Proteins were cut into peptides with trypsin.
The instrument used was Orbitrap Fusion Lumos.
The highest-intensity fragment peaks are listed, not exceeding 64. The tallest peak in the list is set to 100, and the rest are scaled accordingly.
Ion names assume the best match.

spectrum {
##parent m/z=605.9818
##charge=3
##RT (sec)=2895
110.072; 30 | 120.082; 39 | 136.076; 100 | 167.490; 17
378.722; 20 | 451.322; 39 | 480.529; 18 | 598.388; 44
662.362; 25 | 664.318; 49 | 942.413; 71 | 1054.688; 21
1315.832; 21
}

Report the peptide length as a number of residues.
9 residues in total.

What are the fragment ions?
immonium F: 120.082
immonium Y: 136.076
y1: 451.322
y2: 598.388
b3: 664.318
b5: 942.413

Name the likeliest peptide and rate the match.
[TMTpro]-DDEYDYLFK[TMTpro], probability 99%

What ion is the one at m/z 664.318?
m/z: 664.318 | Ion: b3 | Description: the first 3 residues (DDE), charge 1+